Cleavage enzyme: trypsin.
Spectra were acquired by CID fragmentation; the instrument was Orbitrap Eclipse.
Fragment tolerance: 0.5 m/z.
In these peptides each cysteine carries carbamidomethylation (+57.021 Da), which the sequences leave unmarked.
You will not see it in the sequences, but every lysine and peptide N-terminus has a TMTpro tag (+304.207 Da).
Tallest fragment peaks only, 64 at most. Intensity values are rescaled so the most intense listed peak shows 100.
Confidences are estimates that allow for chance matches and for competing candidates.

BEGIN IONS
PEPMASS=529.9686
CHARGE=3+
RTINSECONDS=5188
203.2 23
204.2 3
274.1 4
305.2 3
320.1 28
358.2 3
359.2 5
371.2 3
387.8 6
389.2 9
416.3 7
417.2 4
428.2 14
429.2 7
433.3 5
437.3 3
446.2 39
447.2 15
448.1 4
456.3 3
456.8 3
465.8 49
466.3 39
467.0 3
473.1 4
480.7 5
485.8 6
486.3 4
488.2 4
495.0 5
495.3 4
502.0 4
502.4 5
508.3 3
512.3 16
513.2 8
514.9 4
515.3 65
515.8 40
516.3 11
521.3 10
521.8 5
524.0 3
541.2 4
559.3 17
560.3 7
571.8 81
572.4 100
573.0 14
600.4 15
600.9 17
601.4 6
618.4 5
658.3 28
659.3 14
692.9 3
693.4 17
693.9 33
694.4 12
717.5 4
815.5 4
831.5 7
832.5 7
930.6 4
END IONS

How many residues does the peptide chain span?
Length: 14 residues.

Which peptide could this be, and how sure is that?
ALEVGGVVIGDAPS (0.99)

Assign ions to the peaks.
y2 203.2
y3 274.1
y4 389.2
y5 446.2
y6 559.3
b3 618.4
b4 717.5
b6 831.5
b7 930.6
b7^2 465.8
b8^2 515.3
b9^2 571.8
b12^2 693.4
y4-H2O 371.2
y5-H2O 428.2
b3-H2O or b10^2 600.4
y7 or b11^2 658.3
y5 isotope 447.2
y6 isotope 560.3